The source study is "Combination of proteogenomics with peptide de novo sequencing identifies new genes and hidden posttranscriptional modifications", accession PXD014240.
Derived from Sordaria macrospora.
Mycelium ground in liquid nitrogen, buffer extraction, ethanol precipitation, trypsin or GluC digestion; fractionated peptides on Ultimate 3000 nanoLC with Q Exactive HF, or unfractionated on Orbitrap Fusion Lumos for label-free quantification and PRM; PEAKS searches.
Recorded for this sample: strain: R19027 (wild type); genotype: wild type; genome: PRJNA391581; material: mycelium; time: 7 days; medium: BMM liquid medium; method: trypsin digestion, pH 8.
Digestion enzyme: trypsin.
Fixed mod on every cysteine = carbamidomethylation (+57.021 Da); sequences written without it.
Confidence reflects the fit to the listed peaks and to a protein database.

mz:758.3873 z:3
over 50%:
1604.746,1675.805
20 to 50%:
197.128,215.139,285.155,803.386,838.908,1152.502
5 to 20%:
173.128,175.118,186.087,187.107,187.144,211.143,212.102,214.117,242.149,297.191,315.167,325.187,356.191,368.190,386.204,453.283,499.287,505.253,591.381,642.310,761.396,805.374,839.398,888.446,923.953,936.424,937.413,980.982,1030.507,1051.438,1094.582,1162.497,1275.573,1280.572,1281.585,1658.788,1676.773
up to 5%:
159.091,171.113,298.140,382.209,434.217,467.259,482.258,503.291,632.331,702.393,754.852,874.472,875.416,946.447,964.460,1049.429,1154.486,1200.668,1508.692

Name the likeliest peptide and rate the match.
ITVNAVAPGGIKTDMYHAVCR
Confidence: 99%

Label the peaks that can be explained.
| m/z | ion |
|---|---|
| 175.118 | y1 |
| 434.217 | y3 |
| 505.253 | y4 |
| 642.310 | y5 |
| 805.374 | y6 |
| 936.424 | y7 |
| 1051.438 | y8 |
| 1152.502 | y9 |
| 1280.572 | y10 |
| 1604.746 | y14 |
| 1675.805 | y15 |
| 215.139 | b2 |
| 499.287 | b5 |
| 1658.788 | y15-NH3 |
| 197.128 | b2-H2O |
| 482.258 | b5-NH3 |
| 187.144 | a2 |
| 171.113 | int AV |
| 186.087 | int NA |
| 212.102 | int PGG |
| 214.117 | int VN |
| 242.149 | int AVA |
| 285.155 | int VNA |
| 315.167 | int TVN |
| 325.187 | int VAPG |
| 356.191 | int NAVA |
| 386.204 | int TVNA |
| 453.283 | int PGGIK |
| 1281.585 | y10 isotope |

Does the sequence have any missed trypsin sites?
The enzyme failed to cut after K12, giving a count of 1.

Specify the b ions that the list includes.
b2 and b5.

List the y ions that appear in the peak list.
y1, y3, y4, y5, y6, y7, y8, y9, y10, y14 and y15.